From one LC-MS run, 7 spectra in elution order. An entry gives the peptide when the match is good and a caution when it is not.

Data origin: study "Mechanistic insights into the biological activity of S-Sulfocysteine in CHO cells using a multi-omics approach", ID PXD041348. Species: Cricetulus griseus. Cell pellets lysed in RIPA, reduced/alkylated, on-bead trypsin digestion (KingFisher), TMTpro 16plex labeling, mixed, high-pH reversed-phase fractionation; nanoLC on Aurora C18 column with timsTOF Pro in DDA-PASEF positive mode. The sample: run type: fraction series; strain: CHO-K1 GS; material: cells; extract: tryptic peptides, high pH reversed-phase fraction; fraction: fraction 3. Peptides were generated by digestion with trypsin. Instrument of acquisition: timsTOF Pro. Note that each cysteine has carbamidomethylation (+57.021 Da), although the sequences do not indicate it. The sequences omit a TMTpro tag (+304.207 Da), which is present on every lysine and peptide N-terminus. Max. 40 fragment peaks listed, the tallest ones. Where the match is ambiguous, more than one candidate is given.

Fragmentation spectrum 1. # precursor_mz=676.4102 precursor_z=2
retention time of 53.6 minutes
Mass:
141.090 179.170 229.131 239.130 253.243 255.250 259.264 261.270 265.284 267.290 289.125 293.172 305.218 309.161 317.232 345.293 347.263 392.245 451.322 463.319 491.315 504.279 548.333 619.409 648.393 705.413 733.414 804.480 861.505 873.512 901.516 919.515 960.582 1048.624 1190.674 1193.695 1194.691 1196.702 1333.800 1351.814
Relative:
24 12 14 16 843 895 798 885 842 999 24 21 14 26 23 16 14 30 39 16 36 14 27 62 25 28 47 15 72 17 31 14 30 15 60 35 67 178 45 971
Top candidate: SVGQGPAK (prob. 70%)
Annotated peaks: 1351.81 prec, 861.51 y6, 619.41 y3, 733.41 b5, 451.32 y1, 491.32 b2, 901.52 b7, 392.25 b1, 960.58 y7, 548.33 b3, 873.51 a7, 463.32 a2, 804.48 y5

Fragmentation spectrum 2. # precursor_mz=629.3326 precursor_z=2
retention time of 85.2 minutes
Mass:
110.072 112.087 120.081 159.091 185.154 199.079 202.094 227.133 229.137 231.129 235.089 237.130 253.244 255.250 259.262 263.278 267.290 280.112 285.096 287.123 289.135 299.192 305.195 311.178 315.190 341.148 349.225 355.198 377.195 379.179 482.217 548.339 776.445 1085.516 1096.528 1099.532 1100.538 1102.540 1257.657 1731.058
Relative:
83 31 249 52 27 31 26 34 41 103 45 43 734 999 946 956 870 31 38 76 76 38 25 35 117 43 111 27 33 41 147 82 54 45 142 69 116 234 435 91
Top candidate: not identified

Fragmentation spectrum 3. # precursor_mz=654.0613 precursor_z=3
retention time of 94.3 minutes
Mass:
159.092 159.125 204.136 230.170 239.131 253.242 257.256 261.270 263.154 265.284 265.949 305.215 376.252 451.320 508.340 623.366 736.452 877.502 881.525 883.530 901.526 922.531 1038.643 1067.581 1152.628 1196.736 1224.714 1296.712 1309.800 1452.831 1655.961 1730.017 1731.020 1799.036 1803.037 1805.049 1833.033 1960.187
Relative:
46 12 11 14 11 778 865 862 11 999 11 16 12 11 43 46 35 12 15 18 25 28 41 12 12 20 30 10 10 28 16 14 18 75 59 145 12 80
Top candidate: AKTEWLDGK (prob. 90%)
Annotated peaks: 623.37 y3, 159.09 W immonium, 508.34 y2, 1038.64 b4, 736.45 y4, 1224.71 b5, 1452.83 b7, 922.53 y5, 305.22 tag ion, 376.25 b1, 1152.63 y7, 451.32 y1

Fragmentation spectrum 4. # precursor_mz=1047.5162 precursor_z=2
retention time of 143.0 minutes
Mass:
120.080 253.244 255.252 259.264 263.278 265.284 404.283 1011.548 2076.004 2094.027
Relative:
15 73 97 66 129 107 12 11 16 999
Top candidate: VQGNESDLFMSYFPR (prob. 60%)
Annotated peaks: 2094.03 prec, 120.08 F immonium, 404.28 b1

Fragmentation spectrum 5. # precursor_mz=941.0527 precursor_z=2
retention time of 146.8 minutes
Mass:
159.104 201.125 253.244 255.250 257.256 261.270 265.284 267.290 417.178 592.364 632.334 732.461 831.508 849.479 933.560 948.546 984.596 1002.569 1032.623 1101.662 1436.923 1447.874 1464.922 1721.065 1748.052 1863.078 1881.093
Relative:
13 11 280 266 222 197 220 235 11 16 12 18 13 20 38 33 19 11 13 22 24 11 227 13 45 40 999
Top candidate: SSILLDVKPWD (prob. 90%)
Annotated peaks: 1881.09 prec, 1464.92 b8, 1748.05 b10, 933.56 b6, 948.55 y5, 1436.92 a8, 849.48 y4, 592.36 b3, 1032.62 b7, 417.18 y3, 1447.87 b8-NH3

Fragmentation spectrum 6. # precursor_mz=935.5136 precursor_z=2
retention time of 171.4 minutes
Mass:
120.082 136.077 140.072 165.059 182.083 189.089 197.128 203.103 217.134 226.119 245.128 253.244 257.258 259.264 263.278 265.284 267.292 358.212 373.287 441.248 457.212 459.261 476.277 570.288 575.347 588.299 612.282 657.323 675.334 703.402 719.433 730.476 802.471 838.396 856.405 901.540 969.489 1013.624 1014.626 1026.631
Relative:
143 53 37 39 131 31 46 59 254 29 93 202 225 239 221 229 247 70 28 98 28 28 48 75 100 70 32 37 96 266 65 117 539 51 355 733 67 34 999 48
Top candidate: GNVQVVIPFLTESY (prob. 99%)
Source protein: Ubiquitin-like modifier-activating enzyme 1 (Uba1, G3IBG3)
Annotated peaks: 1014.63 b7, 901.54 b6, 802.47 b5, 856.41 y7, 703.40 b4, 217.13 internal PF-CO, 120.08 F immonium, 182.08 y1, 575.35 b3, 675.33 internal PFLTES, 245.13 internal PF, 588.30 internal PFLTE, 358.21 internal IPF, 969.49 y8, 136.08 Y immonium, 838.40 y7-H2O, 476.28 b2, 612.28 y5, 459.26 internal PFLT

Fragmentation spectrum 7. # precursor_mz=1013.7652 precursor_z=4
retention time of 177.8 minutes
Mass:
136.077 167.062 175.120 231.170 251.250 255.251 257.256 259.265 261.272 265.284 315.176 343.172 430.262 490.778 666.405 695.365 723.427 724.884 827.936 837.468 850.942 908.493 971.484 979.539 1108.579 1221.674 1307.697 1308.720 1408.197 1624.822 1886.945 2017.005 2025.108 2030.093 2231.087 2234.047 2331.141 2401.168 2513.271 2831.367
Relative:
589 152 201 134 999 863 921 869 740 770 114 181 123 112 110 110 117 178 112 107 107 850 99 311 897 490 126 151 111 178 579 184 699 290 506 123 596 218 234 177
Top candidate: VVYGGGAAEISCALAVSQ(-nh3)EADKCPTLEQYAM(ox)R (prob. 15%); else VVYGGGAAEISCALAVSQEADKCPTLEQ(-nh3)YAM(ox)R (prob. 15%)
Annotated peaks, assuming the first: 1108.58 b9, 908.49 b7, 136.08 Y immonium, 1221.67 b10, 979.54 b8, 2513.27 y19, 175.12 y1, 2831.37 y22, 1308.72 b11, 723.43 b4, 666.41 b3, 837.47 b6